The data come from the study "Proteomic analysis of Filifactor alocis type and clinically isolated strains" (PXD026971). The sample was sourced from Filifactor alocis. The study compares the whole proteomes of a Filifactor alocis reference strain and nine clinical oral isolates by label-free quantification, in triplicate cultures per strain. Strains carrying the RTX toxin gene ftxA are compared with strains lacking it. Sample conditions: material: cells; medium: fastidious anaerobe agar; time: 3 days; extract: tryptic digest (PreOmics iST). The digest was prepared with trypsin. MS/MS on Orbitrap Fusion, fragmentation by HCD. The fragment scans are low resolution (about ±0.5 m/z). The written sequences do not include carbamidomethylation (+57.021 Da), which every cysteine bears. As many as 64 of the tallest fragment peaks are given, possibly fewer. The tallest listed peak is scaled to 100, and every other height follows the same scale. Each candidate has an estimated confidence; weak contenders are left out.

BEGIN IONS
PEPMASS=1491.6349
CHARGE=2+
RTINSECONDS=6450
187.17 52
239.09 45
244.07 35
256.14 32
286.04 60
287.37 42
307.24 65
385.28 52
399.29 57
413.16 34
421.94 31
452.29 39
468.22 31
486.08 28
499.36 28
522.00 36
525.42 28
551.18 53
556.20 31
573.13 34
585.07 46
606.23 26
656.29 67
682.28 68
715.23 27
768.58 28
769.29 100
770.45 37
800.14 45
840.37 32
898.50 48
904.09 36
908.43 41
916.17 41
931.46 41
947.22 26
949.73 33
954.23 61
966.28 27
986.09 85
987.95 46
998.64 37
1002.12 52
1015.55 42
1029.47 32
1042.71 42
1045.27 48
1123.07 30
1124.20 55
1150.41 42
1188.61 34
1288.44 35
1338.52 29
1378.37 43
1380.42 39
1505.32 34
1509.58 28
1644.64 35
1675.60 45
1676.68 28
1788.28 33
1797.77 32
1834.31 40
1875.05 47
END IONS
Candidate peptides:
* VADVLSALEDFDIESAM(ox)DEFSMEDCK	99%
Calculated monoisotopic mass: 2981.2504 Da | Precursor mass error: +1.6 ppm | Explained intensity: 30% | Bond coverage: 13 of 25 | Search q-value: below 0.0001 | Protein's organism: Filifactor alocis | Order not shown by the fragments: V1-D3, L5-S6, L8-E9, D10-S15, M17-D18, F20-S21, C25-K26
Peak annotations: 286.04 [b3], 307.24 [y2], 385.28 [b4], 421.94 [y3], 551.18 [y4], 585.07 [b6], 656.29 [b7], 682.28 [y5], 769.29 [y6 or b8], 898.50 [b9], 916.17 [y7], 1045.27 [y8], 1378.37 [y11], 1675.60 [b16], 1676.68 [b16 13C]